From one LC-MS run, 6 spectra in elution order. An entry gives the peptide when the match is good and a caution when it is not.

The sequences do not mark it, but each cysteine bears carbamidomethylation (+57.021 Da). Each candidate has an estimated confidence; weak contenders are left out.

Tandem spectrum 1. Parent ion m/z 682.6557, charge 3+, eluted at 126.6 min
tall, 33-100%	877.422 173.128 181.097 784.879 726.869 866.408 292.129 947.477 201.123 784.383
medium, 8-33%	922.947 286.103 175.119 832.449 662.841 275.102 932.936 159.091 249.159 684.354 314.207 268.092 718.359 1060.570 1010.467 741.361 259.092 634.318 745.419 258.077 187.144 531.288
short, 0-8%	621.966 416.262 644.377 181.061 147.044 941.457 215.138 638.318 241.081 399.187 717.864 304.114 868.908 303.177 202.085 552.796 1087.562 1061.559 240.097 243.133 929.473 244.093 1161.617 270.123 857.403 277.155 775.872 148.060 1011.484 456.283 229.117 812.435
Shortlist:
- YQWDQGYFQQEIQRR with an M+1 precursor - 0.90
Peak annotations:
ion	m/z
y13++	877.422
y12++ isotope	784.879
y11++	726.869
b2	292.129
y12++	784.383
y1	175.119
y10++	662.841
b2-NH3	275.102
y14-NH3++	932.936
W immonium	159.091
y11-NH3++	718.359
y14++	941.457
y11-H2O++	717.864
y13-NH3++	868.908
y8++	552.796
y8-NH3	1087.562
y12-NH3++	775.872
y6-NH3	812.435

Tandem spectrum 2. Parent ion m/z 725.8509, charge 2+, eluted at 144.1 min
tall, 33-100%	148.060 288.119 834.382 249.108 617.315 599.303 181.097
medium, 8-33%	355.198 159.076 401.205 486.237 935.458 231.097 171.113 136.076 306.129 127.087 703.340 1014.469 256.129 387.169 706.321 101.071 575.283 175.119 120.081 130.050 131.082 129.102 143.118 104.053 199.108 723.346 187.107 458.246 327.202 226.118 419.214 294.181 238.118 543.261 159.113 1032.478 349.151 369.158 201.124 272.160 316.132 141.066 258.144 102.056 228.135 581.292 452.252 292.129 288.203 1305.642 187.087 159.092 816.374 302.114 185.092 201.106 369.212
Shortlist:
- MPSAVGYQPTLGTE - 0.99
Peak annotations:
ion	m/z
y1	148.060
y3-H2O	288.119
b8	834.382
y2	249.108
y6	617.315
y6-H2O	599.303
internal PT-H2O	181.097
internal PSAV	355.198
internal SA	159.076
y4-H2O	401.205
b5	486.237
y2-H2O	231.097
internal AV	171.113
Y immonium	136.076
y3	306.129
b10-H2O	1014.469
internal PSA	256.129
b4	387.169
b7	706.321
Q immonium	101.071
internal PSAVGY	575.283
y1-H2O	130.050
internal SA-CO	131.082
internal AV-CO	143.118
M immonium	104.053
internal PT	199.108
a5	458.246
internal QP	226.118
y4	419.214
internal PSA-H2O	238.118
b6	543.261
b10	1032.478
internal GYQ	349.151
b4-H2O	369.158
internal TLG	272.160
b3	316.132
internal SA-H2O	141.066
internal SAV	258.144
E immonium	102.056
internal AVG	228.135
internal YQ	292.129
b8-H2O	816.374
internal PS	185.092
a2	201.106
internal PTLG	369.212

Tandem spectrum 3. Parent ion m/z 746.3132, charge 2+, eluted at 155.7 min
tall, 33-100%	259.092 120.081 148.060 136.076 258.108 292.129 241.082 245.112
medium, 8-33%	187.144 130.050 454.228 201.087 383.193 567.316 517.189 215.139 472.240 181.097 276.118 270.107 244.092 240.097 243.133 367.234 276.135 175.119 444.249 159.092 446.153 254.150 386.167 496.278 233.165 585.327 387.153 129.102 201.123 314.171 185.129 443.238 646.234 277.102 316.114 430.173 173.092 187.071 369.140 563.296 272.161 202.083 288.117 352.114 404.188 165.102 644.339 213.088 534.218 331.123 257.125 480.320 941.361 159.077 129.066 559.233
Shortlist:
- YQWDQGYFQQE - 0.70
Peak annotations:
ion	m/z
y2-NH3	259.092
F immonium	120.081
y1	148.060
Y immonium	136.076
y2-H2O	258.108
b2	292.129
y1-H2O	130.050
y2	276.118
internal DQ	244.092
internal FQ	276.135
W immonium	159.092
y3-H2O	386.167
y3-NH3	387.153
internal QWD	430.173
y4-NH3	534.218
internal QQ	257.125
b7	941.361

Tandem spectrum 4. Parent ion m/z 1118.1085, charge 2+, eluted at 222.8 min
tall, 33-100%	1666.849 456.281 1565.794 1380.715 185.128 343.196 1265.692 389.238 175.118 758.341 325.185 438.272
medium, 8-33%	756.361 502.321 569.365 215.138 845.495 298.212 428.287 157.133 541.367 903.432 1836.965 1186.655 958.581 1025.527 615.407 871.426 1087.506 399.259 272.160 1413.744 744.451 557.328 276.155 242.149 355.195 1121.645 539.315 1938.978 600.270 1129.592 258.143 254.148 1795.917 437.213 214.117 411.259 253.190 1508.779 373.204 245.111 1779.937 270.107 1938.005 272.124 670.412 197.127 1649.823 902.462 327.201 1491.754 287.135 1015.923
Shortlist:
- ALITGITGQDGSYLSE[Methyl]LLLEK - 0.85
Peak annotations:
ion	m/z
y15	1666.849
b5	456.281
y14	1565.794
y12	1380.715
b2	185.128
y11	1265.692
y3	389.238
b5-H2O	438.272
y4	502.321
b6	569.365
internal IT	215.138
y7	845.495
b3	298.212
a5	428.287
a2	157.133
a6	541.367
y17	1836.965
y8	958.581
y5	615.407
b4	399.259
internal ITG	272.160
y2	276.155
y9	1121.645
y2-H2O	258.143
internal ITG-H2O	254.148
y13	1508.779
internal TGIT	373.204
y16	1779.937
y18	1938.005
b7	670.412
internal IT-H2O	197.127
y15-NH3	1649.823
y13-NH3	1491.754
internal TGQ	287.135

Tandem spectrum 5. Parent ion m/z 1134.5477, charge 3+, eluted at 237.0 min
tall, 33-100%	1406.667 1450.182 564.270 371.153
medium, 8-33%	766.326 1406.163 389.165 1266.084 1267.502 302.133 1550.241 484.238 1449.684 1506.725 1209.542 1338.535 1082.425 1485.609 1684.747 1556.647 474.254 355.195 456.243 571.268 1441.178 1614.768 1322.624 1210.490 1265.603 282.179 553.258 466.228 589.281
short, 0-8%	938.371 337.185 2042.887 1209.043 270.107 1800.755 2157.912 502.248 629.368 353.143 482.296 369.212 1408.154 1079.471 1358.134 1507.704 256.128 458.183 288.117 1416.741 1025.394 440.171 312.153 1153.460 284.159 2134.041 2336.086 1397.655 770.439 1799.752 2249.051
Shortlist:
- TAESISPAILFIDELDKAFAGGAGSGDSDGGTSSR with an M+2 precursor - 0.99
Peak annotations:
ion	m/z
y29++ isotope	1406.667
y30++ isotope	1450.182
y6	564.270
b4-H2O	371.153
y8	766.326
y29++	1406.163
b4	389.165
y15	1267.502
b3	302.133
b5-H2O	484.238
y30++	1449.684
y25++ isotope	1209.542
y16	1338.535
y12	1082.425
y17	1485.609
y19	1684.747
y18	1556.647
a5	474.254
b6-H2O	571.268
y30-NH3++	1441.178
y14	1210.490
y26++	1265.603
internal PAI	282.179
b6	589.281
y10	938.371
y25++	1209.043
internal AES-H2O	270.107
y20 isotope	1800.755
b5	502.248
internal ISPA	369.212
internal SPA	256.128
internal AES	288.117
y11	1025.394
y13	1153.460
y29-NH3++	1397.655
y20	1799.752

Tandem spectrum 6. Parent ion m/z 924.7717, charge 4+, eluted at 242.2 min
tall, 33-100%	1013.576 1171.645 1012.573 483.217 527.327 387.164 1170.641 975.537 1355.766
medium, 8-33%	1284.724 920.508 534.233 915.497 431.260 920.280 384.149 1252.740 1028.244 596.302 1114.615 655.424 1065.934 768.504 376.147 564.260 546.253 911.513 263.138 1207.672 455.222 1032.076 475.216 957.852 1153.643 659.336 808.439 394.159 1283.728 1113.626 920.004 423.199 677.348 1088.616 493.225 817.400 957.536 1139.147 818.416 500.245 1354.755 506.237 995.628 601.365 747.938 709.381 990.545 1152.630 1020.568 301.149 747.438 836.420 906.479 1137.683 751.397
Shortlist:
- QASNVILVIDEVHTLIGAGAAEGAIDAANILKPALAR with an M+1 precursor - 0.90
Peak annotations:
ion	m/z
b5-NH3	483.217
y5	527.327
y21++	975.537
b4-NH3	384.149
y12	1252.740
y31+++	1028.244
b6-NH3	596.302
y6	655.424
y32+++	1065.934
y7	768.504
y19++	911.513
y25++	1207.672
y22++	1032.076
b15-NH3++	808.439
p-H2O++++	920.004
y23++	1088.616
y29+++	957.536
y24++	1139.147
b5	500.245
y9	995.628
y15++ isotope	747.938
b7-NH3	709.381
y30+++	990.545
internal SNV	301.149
y15++	747.438
b14-H2O++	751.397

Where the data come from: Organism(s): Phormidium sp. OSCR. Sample details: material: cell pellet; treatment: 13C-bicarbonate (2% 13C); setting: stirred photobioreactor, 16:8 h light:dark. Peptides were generated by digestion with trypsin. Mass spectrometer Q Exactive, fragmentation HCD.